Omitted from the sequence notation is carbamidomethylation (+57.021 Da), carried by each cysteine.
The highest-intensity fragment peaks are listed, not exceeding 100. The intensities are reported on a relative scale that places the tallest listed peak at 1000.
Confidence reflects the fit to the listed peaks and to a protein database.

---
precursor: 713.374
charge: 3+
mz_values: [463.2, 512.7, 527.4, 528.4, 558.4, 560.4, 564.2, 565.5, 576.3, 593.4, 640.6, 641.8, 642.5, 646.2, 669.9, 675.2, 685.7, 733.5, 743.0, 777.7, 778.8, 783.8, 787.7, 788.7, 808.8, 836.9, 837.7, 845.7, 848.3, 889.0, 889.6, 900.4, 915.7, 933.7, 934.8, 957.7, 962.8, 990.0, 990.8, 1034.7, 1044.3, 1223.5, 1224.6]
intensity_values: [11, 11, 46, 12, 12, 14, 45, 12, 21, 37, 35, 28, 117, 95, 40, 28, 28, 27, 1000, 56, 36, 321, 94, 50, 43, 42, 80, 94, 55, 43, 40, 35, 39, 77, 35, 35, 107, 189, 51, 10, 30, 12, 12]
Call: DVFSHFDFNNKFLPALVK
Conf.: 99%
Close rivals: none in contention
Mods: none | Calculated mass: 2137.0997 Da | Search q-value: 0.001 | Protein's organism: Gallus gallus | Measured neutral mass: 2137.100 Da | Stretches of unproven order: D1-V2, F3-S4, H5-F6, F8-N10, P14-K18
Peak assignments: 527.4 [y5]; 528.4 [y5 M+1]; 640.6 [y6]; 642.5 [y16^3]; 646.2 [y11^2]; 733.5 [b6]; 787.7 [y7]; 788.7 [y7 M+1]; 845.7 [y14^2]; 848.3 [b7]; 915.7 [y8]; 962.8 [y16^2]; 1223.5 [b10]

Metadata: Derived from Gallus gallus. Proteins were digested with trypsin. The instrument in this experiment was LTQ Orbitrap Velos. The fragment scans are low resolution (about ±0.5 m/z).